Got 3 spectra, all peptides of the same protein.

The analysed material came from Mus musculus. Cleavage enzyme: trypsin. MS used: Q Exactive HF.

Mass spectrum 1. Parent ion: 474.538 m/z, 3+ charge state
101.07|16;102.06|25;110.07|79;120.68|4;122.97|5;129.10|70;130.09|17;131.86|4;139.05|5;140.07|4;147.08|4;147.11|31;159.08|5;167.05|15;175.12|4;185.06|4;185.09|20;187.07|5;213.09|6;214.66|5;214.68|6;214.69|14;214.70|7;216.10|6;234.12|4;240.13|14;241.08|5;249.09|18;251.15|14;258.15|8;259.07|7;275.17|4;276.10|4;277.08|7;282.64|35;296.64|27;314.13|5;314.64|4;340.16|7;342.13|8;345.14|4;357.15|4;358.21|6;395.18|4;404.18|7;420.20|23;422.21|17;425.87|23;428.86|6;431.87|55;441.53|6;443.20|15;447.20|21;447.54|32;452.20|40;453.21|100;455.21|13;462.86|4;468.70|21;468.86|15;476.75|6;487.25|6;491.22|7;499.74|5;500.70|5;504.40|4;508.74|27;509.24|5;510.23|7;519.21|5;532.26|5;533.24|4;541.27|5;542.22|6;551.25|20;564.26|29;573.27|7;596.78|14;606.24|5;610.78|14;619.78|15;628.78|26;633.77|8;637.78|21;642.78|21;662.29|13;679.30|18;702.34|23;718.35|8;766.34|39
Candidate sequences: {"M[Oxidation]EELHSQEM[Oxidation]QK": "confident"}
Peak identities: 147.11 = y1 | 275.17 = y2 | 422.21 = y3 | 551.25 = y4 | 679.30 = y5 | 340.16 = y5++ | 766.34 = y6 | 452.20 = y7++ | 508.74 = y8++ | 573.27 = y9++ | 637.78 = y10++ | 277.08 = b2 | 519.21 = b4 | 500.70 = b8++ | 129.10 = y1-H2O | 130.09 = y1-NH3 | 258.15 = y2-NH3 | 358.21 = y3-CH4SO | 487.25 = y4-CH4SO | 533.24 = y4-H2O | 662.29 = y5-NH3 | 702.34 = y6-CH4SO | 420.20 = y7-CH4SO++ | 443.20 = y7-H2O++ | 476.75 = y8-CH4SO++ | 499.74 = y8-H2O++ | 541.27 = y9-CH4SO++ | 564.26 = y9-H2O++ | 628.78 = y10-H2O++ | 213.09 = b2-CH4SO | 259.07 = b2-H2O | 342.13 = b3-CH4SO | 455.21 = b4-CH4SO | 249.09 = a2 | 453.21 = p-CH4SO+++ | 468.86 = p-NH3+++ | 345.14 = internal SQE | 101.07 = Q immonium | 102.06 = E immonium | 110.07 = H immonium

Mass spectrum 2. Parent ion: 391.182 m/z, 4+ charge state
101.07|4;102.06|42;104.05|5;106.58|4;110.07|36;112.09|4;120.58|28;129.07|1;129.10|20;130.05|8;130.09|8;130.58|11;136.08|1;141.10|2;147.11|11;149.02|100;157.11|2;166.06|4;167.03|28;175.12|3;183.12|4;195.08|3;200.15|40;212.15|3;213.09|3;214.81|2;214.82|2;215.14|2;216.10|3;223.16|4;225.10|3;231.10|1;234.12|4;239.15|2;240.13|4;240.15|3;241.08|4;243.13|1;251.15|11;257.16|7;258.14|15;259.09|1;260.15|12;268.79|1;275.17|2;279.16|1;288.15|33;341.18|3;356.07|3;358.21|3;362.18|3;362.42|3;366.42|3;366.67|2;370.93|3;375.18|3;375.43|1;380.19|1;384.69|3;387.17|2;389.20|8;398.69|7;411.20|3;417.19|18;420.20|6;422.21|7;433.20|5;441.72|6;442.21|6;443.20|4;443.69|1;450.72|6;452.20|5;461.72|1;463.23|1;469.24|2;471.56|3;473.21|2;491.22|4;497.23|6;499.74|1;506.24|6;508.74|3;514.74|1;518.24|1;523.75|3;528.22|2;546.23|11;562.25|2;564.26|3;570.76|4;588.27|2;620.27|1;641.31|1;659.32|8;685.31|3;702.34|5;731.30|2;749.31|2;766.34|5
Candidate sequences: {"RMEELHSQEM[Oxidation]QK": "confident"}
Peak identities: 147.11 = y1 | 275.17 = y2 | 422.21 = y3 | 766.34 = y6 | 452.20 = y7++ | 508.74 = y8++ | 288.15 = b2 | 417.19 = b3 | 546.23 = b4 | 659.32 = b5 | 398.69 = b6++ | 442.21 = b7++ | 506.24 = b8++ | 570.76 = b9++ | 129.10 = y1-H2O | 130.09 = y1-NH3 | 257.16 = y2-H2O | 258.14 = y2-NH3 | 358.21 = y3-CH4SO | 702.34 = y6-CH4SO | 749.31 = y6-NH3 | 420.20 = y7-CH4SO++ | 443.20 = y7-H2O++ | 443.69 = y7-NH3++ | 499.74 = y8-H2O++ | 564.26 = y9-H2O++ | 528.22 = b4-H2O | 641.31 = b5-H2O | 433.20 = b7-H2O++ | 497.23 = b8-H2O++ | 562.25 = b9-NH3++ | 260.15 = a2 | 389.20 = a3 | 518.24 = a4 | 375.18 = p-CH4SO++++ | 362.18 = internal ELH-H2O | 380.19 = internal ELH | 101.07 = Q immonium | 102.06 = E immonium | 104.05 = M immonium | 110.07 = H immonium | 112.09 = R-NH3 immonium | 375.43 = p-CH4SO++++ 13C

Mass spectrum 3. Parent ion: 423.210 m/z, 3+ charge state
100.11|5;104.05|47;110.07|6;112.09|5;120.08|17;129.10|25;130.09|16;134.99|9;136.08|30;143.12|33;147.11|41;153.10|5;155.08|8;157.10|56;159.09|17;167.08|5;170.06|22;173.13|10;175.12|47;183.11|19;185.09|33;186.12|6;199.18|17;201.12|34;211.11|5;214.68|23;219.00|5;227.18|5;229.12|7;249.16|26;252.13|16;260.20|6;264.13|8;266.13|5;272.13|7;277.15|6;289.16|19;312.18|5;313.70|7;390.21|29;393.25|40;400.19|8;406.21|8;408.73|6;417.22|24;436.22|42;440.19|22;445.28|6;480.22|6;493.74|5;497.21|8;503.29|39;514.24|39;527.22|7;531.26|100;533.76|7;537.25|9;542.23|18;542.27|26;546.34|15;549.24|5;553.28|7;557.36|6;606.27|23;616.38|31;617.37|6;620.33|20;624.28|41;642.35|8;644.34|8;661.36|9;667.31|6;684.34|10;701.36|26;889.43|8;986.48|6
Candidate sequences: {"SPPPGMGLNQNR": "confident"}
Peak identities: 175.12 = y1 | 289.16 = y2 | 417.22 = y3 | 531.26 = y4 | 266.13 = y4++ | 644.34 = y5 | 701.36 = y6 | 889.43 = y8 | 986.48 = y9 | 493.74 = y9++ | 542.27 = y10++ | 185.09 = b2 | 436.22 = b5 | 624.28 = b7 | 272.13 = y2-NH3 | 400.19 = y3-NH3 | 514.24 = y4-NH3 | 684.34 = y6-NH3 | 533.76 = y10-NH3++ | 167.08 = b2-H2O | 264.13 = b3-H2O | 549.24 = b6-H2O | 606.27 = b7-H2O | 157.10 = a2 | 155.08 = internal PG | 252.13 = internal PPG | 440.19 = internal PPGMG | 480.22 = internal PPPGM | 537.25 = internal PPPGMG | 553.28 = internal PPGMGL | 104.05 = M immonium | 112.09 = R-NH3 immonium

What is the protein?
Splicing factor, proline- and glutamine-rich (Sfpq, Q8VIJ6).

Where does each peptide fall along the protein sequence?
SPPPGMGLNQNR (33-44), RMEELHSQEMQK (540-551), MEELHSQEMQK (541-551).

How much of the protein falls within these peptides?
Covered residues: 24/699 (3%).